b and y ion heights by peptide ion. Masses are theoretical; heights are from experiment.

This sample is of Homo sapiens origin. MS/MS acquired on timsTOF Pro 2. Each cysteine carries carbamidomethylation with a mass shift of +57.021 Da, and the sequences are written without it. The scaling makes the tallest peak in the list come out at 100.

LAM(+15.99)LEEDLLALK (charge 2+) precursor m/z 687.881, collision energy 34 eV
MZ: 260.1969 ab: 32 label: y2;
MZ: 331.2340 ab: 59 label: y3;
MZ: 332.1638 ab: 86 label: b3;
MZ: 444.3181 ab: 39 label: y4;
MZ: 445.2479 ab: 28 label: b4;
MZ: 557.4021 ab: 28 label: y5;
MZ: 574.2905 ab: 34 label: b5;
MZ: 672.4291 ab: 31 label: y6;
MZ: 801.4716 ab: 69 label: y7;
MZ: 818.3600 ab: 21 label: b7;
MZ: 930.5142 ab: 100 label: y8;
MZ: 931.4441 ab: 39 label: b8;
MZ: 1043.5983 ab: 30 label: y9;
MZ: 1044.5282 ab: 51 label: b9;
MZ: 1190.6337 ab: 40 label: y10;
MZ: 1228.6494 ab: 14 label: b11;
MZ: 1261.6708 ab: 39 label: y11

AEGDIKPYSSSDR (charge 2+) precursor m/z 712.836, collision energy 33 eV
MZ: 373.1354 ab: 100 label: b4;
MZ: 486.2195 ab: 75 label: b5;
MZ: 551.2420 ab: 48 label: y5;
MZ: 614.3144 ab: 30 label: b6;
MZ: 714.3053 ab: 76 label: y6;
MZ: 811.3581 ab: 91 label: y7;
MZ: 939.4531 ab: 89 label: y8;
MZ: 1048.4945 ab: 24 label: b10;
MZ: 1052.5371 ab: 70 label: y9;
MZ: 1224.5854 ab: 32 label: y11;
MZ: 1250.5536 ab: 58 label: b12

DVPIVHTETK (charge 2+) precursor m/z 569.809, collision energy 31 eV
MZ: 215.1026 ab: 16 label: b2;
MZ: 248.1605 ab: 15 label: y2;
MZ: 312.1554 ab: 21 label: b3;
MZ: 377.2031 ab: 11 label: y3;
MZ: 425.2395 ab: 5 label: b4;
MZ: 478.2508 ab: 16 label: y4;
MZ: 524.3079 ab: 3 label: b5;
MZ: 615.3097 ab: 48 label: y5;
MZ: 661.3668 ab: 10 label: b6;
MZ: 714.3781 ab: 27 label: y6;
MZ: 762.4145 ab: 2 label: b7;
MZ: 827.4622 ab: 20 label: y7;
MZ: 891.4570 ab: 15 label: b8;
MZ: 924.5149 ab: 100 label: y8;
MZ: 992.5048 ab: 7 label: b9

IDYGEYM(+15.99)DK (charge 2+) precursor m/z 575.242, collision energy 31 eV
MZ: 229.1183 ab: 43 label: b2;
MZ: 392.1816 ab: 45 label: b3;
MZ: 409.1751 ab: 12 label: y3;
MZ: 449.2031 ab: 15 label: b4;
MZ: 572.2385 ab: 27 label: y4;
MZ: 578.2457 ab: 16 label: b5;
MZ: 701.2811 ab: 17 label: y5;
MZ: 758.3026 ab: 57 label: y6;
MZ: 921.3658 ab: 100 label: y7;
MZ: 1036.3928 ab: 37 label: y8